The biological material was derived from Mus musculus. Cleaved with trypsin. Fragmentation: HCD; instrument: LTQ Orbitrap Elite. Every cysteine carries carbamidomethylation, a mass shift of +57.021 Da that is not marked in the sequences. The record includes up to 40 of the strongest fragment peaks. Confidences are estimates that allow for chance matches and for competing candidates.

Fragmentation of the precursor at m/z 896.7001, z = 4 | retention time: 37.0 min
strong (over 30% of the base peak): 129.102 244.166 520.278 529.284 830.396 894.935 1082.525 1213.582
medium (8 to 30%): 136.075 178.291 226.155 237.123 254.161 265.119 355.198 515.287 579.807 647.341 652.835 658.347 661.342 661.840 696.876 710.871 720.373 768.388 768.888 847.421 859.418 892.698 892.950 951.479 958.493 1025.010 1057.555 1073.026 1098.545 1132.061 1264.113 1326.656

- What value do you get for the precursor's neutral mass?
  Neutral mass: 3582.771 Da; formula: (m/z − 1.00728) × 4.

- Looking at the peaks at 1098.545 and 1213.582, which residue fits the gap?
  Gap 115.037: aspartate (D), residue mass 115.027.

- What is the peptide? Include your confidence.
  - RPWFAGDKVTYVDFLAYDILDQYRMFEPK: 99%

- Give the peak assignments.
  y2 +PK at 244.166, y4 +FE at 520.278, y8 at 1098.545, y9 +D at 1213.582, y10 +L at 1326.656, y11++ +I at 720.373, y13++ +YD at 859.418, y14++ +A at 894.935, y15++ +L at 951.479, y16++ +F at 1025.010, y17++ +D at 1082.525, y18++ +V at 1132.061, y20++ +TY at 1264.113, b2 +RP at 254.161, b5 +WFA at 658.347, b7 +GD at 830.396, b8 +K at 958.493, b9 +V at 1057.555, b9++ at 529.284, b10++ +T at 579.807, b11++ +Y at 661.342, b12++ +V at 710.871, b13++ +D at 768.388, b18++ at 1073.026, y1-H2O at 129.102, y2-H2O at 226.155, y3-H2O at 355.198, y12-H2O++ at 768.888, int TY-CO at 237.123, int TY at 265.119, imm(Y) at 136.075, b11++ isotope at 661.840

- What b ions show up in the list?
  b2, b5, b7, b8, b9, b10, b11, b12, b13 and b18.

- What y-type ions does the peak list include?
  y2, y4, y8, y9, y10, y11, y13, y14, y15, y16, y17, y18 and y20.